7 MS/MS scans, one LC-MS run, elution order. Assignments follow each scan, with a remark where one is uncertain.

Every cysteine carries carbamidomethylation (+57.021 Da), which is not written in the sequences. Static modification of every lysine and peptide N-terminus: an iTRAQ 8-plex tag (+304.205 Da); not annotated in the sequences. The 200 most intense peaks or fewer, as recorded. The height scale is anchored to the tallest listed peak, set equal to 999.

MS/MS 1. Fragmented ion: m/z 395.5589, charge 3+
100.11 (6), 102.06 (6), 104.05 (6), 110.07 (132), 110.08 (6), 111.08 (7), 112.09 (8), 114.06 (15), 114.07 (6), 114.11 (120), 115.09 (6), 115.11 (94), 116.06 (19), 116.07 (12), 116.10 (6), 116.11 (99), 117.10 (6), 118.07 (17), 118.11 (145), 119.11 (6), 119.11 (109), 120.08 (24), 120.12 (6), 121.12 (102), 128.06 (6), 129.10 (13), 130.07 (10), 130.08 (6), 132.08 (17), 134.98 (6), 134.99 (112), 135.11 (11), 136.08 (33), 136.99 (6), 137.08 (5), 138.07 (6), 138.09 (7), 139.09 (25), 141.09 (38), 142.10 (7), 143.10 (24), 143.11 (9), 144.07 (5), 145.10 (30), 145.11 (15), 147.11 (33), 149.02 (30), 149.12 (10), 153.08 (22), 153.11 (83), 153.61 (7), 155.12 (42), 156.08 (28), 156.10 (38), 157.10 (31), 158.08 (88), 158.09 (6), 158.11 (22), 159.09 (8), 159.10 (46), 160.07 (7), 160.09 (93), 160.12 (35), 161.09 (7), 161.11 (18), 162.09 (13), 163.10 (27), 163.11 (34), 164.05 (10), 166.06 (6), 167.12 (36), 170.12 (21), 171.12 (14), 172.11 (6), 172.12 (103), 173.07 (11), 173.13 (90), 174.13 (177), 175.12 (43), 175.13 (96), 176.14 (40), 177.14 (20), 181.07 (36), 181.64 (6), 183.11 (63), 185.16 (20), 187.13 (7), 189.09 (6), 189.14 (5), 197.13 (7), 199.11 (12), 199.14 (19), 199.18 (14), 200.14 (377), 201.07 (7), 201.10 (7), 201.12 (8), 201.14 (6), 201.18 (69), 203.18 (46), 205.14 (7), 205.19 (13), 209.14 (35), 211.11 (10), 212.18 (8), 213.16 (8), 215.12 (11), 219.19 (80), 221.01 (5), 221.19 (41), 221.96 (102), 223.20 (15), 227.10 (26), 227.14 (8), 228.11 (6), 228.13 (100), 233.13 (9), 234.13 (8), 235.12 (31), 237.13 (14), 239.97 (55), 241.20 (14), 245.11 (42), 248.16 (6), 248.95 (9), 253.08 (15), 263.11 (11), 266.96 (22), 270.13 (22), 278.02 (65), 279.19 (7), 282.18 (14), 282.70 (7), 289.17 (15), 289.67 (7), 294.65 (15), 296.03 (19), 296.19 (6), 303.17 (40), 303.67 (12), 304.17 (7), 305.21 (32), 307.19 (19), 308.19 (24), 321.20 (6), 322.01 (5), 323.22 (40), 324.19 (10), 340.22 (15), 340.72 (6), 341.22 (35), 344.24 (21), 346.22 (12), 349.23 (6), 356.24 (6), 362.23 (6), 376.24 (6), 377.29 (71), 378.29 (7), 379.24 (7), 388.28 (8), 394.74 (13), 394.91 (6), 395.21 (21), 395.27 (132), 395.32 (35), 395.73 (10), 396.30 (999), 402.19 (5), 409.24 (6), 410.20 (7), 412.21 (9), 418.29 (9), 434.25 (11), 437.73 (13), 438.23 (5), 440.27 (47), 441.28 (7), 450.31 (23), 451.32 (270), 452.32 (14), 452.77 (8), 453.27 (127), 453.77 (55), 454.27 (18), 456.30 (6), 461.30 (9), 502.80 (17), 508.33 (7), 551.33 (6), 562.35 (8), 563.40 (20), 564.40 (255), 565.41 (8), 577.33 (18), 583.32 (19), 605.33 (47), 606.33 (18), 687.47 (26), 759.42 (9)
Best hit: no confident match

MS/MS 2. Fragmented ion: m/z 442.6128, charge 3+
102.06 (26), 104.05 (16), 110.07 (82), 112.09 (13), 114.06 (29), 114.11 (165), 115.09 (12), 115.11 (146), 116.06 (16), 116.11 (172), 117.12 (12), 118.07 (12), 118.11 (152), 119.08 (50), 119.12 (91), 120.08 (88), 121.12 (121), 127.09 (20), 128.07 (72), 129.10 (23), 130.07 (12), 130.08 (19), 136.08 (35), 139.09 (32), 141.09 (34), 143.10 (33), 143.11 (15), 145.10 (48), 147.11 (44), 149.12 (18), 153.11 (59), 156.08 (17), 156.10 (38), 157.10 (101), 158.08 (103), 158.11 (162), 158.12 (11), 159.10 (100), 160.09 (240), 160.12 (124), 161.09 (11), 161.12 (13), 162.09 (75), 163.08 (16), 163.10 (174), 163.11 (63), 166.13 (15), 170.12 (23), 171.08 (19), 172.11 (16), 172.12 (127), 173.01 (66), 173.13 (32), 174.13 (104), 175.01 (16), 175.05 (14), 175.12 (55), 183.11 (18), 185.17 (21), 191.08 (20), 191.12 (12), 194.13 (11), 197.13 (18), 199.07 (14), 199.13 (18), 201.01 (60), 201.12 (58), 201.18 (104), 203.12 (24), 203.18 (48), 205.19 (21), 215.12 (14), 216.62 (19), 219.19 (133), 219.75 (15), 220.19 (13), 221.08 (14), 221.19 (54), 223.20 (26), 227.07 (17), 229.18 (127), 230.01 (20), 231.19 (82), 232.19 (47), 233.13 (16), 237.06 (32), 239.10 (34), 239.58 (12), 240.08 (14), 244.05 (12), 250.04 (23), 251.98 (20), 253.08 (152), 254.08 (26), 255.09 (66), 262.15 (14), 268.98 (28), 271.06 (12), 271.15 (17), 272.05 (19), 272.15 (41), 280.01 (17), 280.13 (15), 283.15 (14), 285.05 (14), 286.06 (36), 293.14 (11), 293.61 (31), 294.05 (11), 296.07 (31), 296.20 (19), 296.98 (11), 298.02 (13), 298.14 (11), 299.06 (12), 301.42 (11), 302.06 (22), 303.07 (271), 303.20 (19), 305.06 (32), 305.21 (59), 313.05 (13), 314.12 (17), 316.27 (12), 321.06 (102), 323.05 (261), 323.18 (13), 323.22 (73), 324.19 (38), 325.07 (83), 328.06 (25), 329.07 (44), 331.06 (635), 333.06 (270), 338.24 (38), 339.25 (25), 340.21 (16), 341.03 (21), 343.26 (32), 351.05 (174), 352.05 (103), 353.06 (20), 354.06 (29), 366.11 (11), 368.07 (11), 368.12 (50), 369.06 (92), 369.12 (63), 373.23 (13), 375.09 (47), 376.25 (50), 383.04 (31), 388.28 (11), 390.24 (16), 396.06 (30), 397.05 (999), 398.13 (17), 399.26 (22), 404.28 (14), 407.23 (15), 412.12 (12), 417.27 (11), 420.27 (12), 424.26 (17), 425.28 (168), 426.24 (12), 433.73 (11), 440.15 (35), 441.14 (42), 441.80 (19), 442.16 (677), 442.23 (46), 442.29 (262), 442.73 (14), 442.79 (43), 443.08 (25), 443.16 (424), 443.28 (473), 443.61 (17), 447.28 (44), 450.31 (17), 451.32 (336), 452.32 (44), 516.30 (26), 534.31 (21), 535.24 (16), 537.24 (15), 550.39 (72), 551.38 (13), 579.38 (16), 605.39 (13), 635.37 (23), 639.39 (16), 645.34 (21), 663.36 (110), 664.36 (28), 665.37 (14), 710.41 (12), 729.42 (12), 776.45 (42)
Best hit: AASELVK
Probability correct: 80%
Competing matches: none
Annotation: reporter ion at 114.11, reporter ion at 115.11, reporter ion at 116.11, reporter ion at 117.12, reporter ion at 118.11, reporter ion at 119.12, reporter ion at 121.12, cleaved tag at 305.21, b1 at 376.25, b2 at 447.28, y1 at 451.32, y1 M+1 at 452.32, b3-H2O at 516.30, b3 at 534.31, y2 at 550.39, a4 at 635.37, b4-H2O at 645.34, b4 at 663.36, b4 M+1 at 664.36, b5 at 776.45

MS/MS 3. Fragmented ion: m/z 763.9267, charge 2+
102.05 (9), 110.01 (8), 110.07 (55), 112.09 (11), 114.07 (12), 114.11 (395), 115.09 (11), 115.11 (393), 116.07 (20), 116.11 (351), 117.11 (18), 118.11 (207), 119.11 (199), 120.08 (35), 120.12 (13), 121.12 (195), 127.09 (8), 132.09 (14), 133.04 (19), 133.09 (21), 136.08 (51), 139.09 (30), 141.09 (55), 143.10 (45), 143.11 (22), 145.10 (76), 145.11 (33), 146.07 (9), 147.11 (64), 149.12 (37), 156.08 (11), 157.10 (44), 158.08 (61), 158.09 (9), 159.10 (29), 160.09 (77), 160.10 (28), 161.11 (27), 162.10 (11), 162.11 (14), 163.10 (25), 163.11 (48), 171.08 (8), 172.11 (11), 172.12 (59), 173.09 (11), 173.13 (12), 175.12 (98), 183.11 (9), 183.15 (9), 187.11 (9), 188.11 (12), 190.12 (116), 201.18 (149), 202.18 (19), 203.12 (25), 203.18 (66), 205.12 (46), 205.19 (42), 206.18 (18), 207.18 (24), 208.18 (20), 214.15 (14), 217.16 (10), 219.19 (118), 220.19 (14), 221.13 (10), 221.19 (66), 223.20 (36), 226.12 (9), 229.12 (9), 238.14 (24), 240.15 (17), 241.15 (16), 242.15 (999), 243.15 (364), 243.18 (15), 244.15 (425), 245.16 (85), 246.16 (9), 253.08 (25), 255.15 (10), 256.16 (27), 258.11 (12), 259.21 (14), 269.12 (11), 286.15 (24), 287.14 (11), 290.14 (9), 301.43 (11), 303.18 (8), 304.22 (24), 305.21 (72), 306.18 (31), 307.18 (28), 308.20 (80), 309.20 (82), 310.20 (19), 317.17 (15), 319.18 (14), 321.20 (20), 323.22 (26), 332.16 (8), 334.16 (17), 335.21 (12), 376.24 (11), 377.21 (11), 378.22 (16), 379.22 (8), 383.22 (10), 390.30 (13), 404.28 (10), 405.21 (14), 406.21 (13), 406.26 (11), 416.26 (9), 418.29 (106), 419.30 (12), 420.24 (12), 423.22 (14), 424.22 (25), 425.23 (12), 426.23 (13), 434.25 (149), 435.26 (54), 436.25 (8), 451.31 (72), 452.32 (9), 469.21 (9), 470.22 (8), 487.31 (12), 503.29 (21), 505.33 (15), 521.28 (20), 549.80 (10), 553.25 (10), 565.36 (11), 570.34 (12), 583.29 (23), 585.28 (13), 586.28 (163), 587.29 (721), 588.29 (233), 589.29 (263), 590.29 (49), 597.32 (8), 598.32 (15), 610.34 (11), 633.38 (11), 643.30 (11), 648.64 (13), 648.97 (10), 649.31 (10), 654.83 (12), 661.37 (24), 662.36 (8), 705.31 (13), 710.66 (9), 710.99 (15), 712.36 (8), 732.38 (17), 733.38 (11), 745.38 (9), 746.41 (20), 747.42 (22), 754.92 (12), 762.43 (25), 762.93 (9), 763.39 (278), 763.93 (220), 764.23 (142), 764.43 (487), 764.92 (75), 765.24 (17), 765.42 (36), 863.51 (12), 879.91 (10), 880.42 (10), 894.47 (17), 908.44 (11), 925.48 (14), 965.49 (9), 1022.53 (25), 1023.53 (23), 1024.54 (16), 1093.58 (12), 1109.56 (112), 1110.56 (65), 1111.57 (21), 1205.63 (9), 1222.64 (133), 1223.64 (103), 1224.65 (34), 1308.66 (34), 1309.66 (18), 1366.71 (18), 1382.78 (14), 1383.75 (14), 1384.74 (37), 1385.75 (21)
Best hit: LSGAEYVSIQR
Probability correct: 75%
Competing matches: none
Annotation: E immonium at 102.05, R-NH3 immonium at 112.09, reporter ion at 114.11, reporter ion at 115.11, reporter ion at 116.11, reporter ion at 117.11, reporter ion at 118.11, reporter ion at 119.11, reporter ion at 120.12, reporter ion at 121.12, Y immonium at 136.08, y1-NH3 at 158.09, y1 at 175.12, y2-NH3 at 286.15, y2 at 303.18, y6++ at 383.22, a1 at 390.30, y3 at 416.26, b1 at 418.29, b1 M+1 at 419.30, b2-H2O at 487.31, y4 at 503.29, b2 at 505.33, b4 at 633.38, y6-H2O at 747.42, prec-H2O++ at 754.92, prec++ at 763.93, y7 at 894.47, b6 at 925.48, y8 at 965.49, y9 at 1022.53, y9 M+1 at 1023.53, y9 M+2 at 1024.54, b8-H2O at 1093.58, y10 at 1109.56, y10 M+1 at 1110.56, y10 M+2 at 1111.57

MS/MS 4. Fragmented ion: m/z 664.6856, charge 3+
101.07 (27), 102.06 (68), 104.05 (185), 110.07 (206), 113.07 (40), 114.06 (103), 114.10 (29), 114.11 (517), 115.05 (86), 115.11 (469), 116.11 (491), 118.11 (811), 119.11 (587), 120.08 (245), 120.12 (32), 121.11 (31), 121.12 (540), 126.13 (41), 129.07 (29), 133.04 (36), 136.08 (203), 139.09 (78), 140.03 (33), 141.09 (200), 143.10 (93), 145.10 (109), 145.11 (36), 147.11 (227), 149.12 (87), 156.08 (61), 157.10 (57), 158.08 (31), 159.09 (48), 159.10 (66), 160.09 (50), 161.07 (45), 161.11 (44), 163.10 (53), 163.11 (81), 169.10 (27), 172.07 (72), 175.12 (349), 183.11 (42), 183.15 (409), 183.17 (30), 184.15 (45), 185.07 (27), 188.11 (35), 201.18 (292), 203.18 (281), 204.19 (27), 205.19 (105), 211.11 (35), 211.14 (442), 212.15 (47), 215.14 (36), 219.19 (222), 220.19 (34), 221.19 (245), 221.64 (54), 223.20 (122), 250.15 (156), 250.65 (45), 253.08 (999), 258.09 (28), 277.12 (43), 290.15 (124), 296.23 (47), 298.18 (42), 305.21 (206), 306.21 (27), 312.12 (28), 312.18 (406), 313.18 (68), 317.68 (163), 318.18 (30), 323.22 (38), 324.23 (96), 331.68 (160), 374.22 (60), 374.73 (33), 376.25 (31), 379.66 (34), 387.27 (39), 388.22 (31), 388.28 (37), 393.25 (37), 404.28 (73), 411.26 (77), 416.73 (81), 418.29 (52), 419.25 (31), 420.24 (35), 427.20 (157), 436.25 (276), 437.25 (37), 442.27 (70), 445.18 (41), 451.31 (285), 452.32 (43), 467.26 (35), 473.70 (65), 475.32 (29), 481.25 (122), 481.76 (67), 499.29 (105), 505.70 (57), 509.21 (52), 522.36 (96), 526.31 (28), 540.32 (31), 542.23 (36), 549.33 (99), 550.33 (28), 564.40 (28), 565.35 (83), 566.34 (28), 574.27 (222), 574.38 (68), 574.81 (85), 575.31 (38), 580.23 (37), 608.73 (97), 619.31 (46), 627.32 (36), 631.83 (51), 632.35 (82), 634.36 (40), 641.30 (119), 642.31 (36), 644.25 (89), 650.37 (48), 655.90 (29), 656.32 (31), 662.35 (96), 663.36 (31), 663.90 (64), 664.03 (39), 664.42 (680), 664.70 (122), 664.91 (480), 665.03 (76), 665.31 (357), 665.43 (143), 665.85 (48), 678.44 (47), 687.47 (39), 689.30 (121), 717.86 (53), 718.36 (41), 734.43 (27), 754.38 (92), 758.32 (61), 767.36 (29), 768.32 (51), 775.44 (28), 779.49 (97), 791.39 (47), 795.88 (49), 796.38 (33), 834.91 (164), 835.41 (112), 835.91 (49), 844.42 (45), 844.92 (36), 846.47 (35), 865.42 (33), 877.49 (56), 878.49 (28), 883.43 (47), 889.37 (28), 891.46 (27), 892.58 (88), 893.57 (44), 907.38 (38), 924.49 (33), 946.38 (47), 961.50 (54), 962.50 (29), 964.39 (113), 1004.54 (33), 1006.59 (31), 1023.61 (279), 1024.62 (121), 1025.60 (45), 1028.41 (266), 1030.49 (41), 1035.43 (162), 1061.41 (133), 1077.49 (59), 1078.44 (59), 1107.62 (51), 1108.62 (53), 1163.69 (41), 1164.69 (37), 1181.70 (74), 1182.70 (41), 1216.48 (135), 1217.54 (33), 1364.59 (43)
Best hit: no peptide assigned

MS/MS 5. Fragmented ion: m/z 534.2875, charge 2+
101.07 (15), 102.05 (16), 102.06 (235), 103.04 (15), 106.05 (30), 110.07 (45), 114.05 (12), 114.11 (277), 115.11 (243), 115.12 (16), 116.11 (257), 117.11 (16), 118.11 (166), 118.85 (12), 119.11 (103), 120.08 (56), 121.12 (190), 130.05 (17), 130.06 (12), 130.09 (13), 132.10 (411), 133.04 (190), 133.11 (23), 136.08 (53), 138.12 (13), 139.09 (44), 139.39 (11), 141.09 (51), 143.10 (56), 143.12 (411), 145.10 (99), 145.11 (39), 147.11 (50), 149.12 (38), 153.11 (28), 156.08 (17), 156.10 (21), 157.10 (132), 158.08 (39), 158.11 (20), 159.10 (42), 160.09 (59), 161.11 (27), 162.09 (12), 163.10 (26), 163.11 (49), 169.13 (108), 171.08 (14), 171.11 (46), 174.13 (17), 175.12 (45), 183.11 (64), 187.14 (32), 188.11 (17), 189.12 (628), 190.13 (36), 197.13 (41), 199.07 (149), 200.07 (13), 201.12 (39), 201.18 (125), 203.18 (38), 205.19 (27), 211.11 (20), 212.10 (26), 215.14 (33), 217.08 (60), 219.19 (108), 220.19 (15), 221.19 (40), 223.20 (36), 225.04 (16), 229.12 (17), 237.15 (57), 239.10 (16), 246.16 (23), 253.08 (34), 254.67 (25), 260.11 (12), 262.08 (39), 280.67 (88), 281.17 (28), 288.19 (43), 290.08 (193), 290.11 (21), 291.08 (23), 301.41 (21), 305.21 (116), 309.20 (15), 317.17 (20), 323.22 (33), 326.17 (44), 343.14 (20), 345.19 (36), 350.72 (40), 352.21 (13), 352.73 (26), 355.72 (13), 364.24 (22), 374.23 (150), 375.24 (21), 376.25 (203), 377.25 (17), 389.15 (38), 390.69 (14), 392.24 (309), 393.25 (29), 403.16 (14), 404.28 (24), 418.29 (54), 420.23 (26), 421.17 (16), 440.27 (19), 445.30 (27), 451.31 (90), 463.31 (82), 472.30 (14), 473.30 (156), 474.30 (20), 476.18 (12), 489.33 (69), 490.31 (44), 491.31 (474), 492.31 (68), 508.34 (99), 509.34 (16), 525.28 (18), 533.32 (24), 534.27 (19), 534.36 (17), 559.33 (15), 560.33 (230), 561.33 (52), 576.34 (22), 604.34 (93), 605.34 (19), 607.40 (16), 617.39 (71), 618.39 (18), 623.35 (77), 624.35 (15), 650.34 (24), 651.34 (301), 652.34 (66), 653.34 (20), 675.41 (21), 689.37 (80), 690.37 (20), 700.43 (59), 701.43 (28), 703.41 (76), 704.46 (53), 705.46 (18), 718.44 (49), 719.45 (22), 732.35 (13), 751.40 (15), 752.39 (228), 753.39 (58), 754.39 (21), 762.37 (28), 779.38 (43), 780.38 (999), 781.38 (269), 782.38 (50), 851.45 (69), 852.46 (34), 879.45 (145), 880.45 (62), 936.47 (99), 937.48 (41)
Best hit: SVCEVGL
Probability correct: 80%
Competing matches: none
Annotation: E immonium at 102.06, reporter ion at 114.11, reporter ion at 115.11, reporter ion at 115.12, reporter ion at 116.11, reporter ion at 117.11, reporter ion at 118.11, reporter ion at 119.11, reporter ion at 121.12, y1 at 132.10, C(cam) immonium at 133.04, y1 M+1 at 133.11, internal-VG at 157.10, y2-H2O at 171.11, y2 at 189.12, y2 M+1 at 190.13, internal-EV-CO at 201.12, internal-EV-H2O at 211.11, internal-EV at 229.12, internal-VC at 260.11, internal-CE-CO at 262.08, y3 at 288.19, internal-CE at 290.08, internal-CE M+1 at 291.08, cleaved tag at 305.21, a1 at 364.24, internal-VCE at 389.15, b1 at 392.24, b1 M+1 at 393.25, a2 at 463.31, b2-H2O at 473.30, b2-H2O M+1 at 474.30, b2 at 491.31, b2 M+1 at 492.31, prec-H2O++ at 525.28, a3 at 623.35, a3 M+1 at 624.35, b3 at 651.34, b3 M+1 at 652.34, a4 at 752.39, a4 M+1 at 753.39, a4 M+2 at 754.39, b4-H2O at 762.37, b4 at 780.38, b4 M+1 at 781.38, b4 M+2 at 782.38, a5 at 851.45, a5 M+1 at 852.46, b5 at 879.45, b5 M+1 at 880.45, b6 at 936.47, b6 M+1 at 937.48

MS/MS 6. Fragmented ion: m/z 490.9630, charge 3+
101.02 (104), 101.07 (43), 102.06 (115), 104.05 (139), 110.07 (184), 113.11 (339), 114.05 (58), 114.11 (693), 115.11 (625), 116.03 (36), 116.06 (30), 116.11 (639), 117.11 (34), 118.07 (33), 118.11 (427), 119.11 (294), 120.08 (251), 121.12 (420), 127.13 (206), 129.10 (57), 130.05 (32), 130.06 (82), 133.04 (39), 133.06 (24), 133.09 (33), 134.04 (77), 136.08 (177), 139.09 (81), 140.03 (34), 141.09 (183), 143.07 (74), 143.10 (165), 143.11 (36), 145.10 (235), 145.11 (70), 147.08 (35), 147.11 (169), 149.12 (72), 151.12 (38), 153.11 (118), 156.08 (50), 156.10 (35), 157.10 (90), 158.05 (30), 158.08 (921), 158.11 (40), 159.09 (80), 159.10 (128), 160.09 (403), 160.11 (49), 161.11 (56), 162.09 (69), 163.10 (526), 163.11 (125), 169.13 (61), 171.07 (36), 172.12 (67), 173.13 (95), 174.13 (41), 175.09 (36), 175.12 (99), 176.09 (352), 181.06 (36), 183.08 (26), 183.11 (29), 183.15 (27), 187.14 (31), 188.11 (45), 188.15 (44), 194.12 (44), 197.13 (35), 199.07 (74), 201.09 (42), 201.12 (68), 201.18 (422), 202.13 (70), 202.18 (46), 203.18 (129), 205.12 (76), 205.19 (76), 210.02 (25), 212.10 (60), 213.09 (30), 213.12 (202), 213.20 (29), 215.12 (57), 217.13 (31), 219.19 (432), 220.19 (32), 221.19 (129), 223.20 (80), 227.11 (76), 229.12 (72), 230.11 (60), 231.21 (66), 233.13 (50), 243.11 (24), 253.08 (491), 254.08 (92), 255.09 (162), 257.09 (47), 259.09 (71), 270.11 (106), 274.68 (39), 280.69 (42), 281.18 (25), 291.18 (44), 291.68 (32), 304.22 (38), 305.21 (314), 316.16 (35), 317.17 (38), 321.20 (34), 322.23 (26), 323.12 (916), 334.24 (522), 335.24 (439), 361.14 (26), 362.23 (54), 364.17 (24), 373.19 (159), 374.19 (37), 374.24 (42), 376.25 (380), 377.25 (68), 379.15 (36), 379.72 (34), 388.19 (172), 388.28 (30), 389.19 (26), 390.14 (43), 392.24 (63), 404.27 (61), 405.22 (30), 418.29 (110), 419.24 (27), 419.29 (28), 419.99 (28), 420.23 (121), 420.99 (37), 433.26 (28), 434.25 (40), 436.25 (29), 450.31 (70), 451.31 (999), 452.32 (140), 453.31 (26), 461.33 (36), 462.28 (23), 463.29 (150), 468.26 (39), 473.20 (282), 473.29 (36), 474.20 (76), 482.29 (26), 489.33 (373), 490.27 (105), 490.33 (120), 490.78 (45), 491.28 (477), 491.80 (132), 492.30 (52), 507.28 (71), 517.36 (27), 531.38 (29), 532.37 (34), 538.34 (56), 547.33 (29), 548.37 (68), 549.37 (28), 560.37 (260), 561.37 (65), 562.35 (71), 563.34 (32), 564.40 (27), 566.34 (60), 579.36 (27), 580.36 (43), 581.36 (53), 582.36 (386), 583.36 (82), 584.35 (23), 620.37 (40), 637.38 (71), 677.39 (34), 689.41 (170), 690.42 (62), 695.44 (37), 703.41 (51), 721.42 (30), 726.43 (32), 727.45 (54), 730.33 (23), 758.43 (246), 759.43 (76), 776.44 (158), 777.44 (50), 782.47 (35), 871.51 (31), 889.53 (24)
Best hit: ALAESLMK
Probability correct: 95%
Competing matches: none
Annotation: E immonium at 102.06, M immonium at 104.05, reporter ion at 113.11, reporter ion at 114.11, reporter ion at 115.11, reporter ion at 116.11, reporter ion at 117.11, reporter ion at 118.11, reporter ion at 119.11, reporter ion at 121.12, b1 at 376.25, b1 M+1 at 377.25, y1 at 451.31, y1 M+1 at 452.32, a2 at 461.33, b2 at 489.33, a3 at 532.37, b3 at 560.37, b3 M+1 at 561.37, y2 at 582.36, y2 M+1 at 583.36, b4 at 689.41, b4 M+1 at 690.42, y3 at 695.44, b5-H2O at 758.43, b5-H2O M+1 at 759.43, b5 at 776.44, b5 M+1 at 777.44, y4 at 782.47, b6-H2O at 871.51, b6 at 889.53

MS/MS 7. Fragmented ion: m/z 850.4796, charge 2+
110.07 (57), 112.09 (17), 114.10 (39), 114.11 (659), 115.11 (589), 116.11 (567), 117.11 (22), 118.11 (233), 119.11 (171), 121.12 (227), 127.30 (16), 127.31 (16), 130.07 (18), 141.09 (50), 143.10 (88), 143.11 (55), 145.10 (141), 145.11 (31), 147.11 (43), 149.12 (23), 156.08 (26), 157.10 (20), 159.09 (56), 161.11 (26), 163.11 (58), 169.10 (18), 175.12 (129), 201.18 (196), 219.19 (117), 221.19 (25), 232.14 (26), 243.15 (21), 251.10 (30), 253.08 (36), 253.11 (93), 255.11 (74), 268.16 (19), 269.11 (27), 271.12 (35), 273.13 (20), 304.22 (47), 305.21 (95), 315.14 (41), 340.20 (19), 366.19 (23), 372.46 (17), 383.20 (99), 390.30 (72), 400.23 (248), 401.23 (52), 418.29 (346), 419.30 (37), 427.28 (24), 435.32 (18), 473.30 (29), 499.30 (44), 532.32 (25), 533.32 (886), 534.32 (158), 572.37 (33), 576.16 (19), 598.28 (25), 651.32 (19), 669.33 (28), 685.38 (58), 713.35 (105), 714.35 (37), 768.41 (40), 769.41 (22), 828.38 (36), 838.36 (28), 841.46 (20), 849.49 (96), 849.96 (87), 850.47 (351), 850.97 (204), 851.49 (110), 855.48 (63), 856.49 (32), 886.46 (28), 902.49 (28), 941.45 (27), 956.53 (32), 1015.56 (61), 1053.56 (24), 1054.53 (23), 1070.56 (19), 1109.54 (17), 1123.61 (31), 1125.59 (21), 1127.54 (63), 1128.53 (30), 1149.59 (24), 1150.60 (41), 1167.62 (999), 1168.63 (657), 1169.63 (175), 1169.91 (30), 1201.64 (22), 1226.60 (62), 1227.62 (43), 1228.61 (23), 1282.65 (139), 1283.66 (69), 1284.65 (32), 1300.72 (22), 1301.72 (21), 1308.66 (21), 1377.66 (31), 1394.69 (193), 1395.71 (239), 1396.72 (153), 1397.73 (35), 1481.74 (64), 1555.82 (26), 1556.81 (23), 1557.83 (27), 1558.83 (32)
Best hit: LDPNTGLWVPAGR
Probability correct: 99%
Competing matches: none
Annotation: R-NH3 immonium at 112.09, reporter ion at 114.10, reporter ion at 114.11, reporter ion at 115.11, reporter ion at 116.11, reporter ion at 117.11, reporter ion at 118.11, reporter ion at 119.11, reporter ion at 121.12, W immonium at 159.09, internal-PA at 169.10, y1 at 175.12, y2 at 232.14, internal-VPA at 268.16, cleaved tag at 305.21, y4-NH3 at 383.20, a1 at 390.30, y4 at 400.23, y4 M+1 at 401.23, b1 at 418.29, b1 M+1 at 419.30, y5 at 499.30, b2 at 533.32, b2 M+1 at 534.32, internal-PNTGLW at 669.33, y6 at 685.38, prec-H2O++ at 841.46, prec++ at 850.47, prec++ M+1 at 850.97, y8 at 855.48, y8 M+1 at 856.49, b6 at 902.49, y9 at 956.53, b7 at 1015.56, y10 at 1070.56, y11-NH3 at 1150.60, y11 at 1167.62, y11 M+1 at 1168.63, y11 M+2 at 1169.63, b8 at 1201.64, y12 at 1282.65, y12 M+1 at 1283.66, y12 M+2 at 1284.65, b9 at 1300.72, b9 M+1 at 1301.72

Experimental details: The material is from Penaeus vannamei. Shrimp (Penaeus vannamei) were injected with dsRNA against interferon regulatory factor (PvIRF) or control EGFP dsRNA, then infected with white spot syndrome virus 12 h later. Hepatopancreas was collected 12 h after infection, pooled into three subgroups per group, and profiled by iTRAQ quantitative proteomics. Recorded for this sample: material: hepatopancreas; treatment: white spot syndrome virus infection; time: 12 h post infection. The digesting enzyme was trypsin. Measured on Q Exactive HF.